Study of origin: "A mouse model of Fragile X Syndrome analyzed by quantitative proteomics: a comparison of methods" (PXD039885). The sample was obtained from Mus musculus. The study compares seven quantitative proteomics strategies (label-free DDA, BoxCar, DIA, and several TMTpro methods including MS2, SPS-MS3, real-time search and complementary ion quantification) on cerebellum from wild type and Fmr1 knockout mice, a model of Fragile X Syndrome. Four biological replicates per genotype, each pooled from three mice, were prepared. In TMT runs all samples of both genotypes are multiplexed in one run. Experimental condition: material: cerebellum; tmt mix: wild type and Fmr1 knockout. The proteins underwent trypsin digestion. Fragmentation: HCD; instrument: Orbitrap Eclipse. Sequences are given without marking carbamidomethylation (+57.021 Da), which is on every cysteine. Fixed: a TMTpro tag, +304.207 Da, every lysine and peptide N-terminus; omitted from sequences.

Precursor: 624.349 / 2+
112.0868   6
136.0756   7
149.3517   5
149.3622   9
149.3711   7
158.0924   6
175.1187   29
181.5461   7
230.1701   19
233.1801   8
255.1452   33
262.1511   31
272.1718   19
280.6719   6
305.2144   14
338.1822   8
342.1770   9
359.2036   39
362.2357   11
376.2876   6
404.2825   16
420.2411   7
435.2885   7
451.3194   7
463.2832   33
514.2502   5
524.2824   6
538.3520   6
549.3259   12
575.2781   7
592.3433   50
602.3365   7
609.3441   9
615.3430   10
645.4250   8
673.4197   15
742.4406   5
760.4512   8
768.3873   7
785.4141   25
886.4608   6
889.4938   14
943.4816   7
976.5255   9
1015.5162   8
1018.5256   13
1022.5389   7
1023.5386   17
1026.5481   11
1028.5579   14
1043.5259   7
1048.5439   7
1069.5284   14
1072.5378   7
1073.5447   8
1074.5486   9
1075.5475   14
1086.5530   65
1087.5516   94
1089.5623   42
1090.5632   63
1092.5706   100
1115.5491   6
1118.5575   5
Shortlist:
1) GTPISESPR	0.99
PTMs: only the fixed ones; Chemical formula: C47[13C]7H91N13[15N]2O18; Theoretical neutral mass: 1246.6842 Da; Matched intensity: 30%; Cleavages seen: 7 of 8; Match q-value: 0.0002; Precursor neutral mass: 1246.683 Da; Residues whose order the peaks leave open: P3-I4
Peak labels: 112.09 (R-NH3 immonium) | 158.09 (y1-NH3) | 175.12 (y1) | 255.15 (y2-NH3) | 272.17 (y2) | 305.21 (intact tag) | 342.18 (y3-NH3) | 359.20 (y3) | 362.24 (b1) | 435.29 (a2) | 463.28 (b2) | 514.25 (internal PISES) | 575.28 (y5) | 615.34 (precursor-H2O^2) | 645.43 (a4) | 673.42 (b4) | 742.44 (b5-H2O) | 760.45 (b5) | 768.39 (y7-NH3) | 785.41 (y7) | 886.46 (y8) | 889.49 (b6) | 976.53 (b7)